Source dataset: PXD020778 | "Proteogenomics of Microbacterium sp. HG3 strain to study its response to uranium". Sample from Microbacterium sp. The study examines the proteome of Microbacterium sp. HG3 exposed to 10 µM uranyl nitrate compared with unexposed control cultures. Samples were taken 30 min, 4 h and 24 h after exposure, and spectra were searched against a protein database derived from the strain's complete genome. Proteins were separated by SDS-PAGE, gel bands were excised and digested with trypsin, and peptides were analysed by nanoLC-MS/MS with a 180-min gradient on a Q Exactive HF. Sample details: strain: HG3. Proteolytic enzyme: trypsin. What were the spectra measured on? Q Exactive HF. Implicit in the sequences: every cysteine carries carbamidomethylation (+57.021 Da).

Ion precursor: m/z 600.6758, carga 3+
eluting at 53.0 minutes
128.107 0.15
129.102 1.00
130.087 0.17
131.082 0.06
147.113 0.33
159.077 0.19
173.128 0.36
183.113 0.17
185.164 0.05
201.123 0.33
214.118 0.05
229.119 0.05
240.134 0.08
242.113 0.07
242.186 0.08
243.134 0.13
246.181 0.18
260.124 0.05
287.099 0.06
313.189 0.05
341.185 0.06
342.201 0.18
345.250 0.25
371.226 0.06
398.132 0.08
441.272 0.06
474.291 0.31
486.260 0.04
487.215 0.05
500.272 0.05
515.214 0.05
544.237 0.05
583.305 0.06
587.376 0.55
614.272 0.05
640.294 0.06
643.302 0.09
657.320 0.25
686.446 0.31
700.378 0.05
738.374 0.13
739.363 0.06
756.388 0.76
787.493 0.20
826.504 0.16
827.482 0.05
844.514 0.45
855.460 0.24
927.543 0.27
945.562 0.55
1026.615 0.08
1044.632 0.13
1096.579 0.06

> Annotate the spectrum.
129.10: y1-H2O
130.09: y1-NH3
131.08: internal-TG-CO
147.11: y1
159.08: internal-TG
173.13: y3++
183.11: internal-VT-H2O
201.12: internal-VT
229.12: internal-EV
242.11: internal-TGT-H2O
242.19: b2
243.13: internal-IE
246.18: y2
260.12: internal-TGT
287.10: internal-NDG
342.20: internal-VIE
345.25: y3
371.23: b3
441.27: internal-VIEV
474.29: y4
487.22: internal-KEND
587.38: y5
640.29: b6-NH3
657.32: b6
686.45: y6
738.37: b7-H2O
739.36: b7-NH3
756.39: b7
787.49: y7
826.50: y8-H2O
827.48: y8-NH3
844.51: y8
855.46: b8
927.54: y9-H2O
945.56: y9
1026.62: y10-H2O
1044.63: y10

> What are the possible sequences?
IKENDGVVTGTVIEVVK (0.99)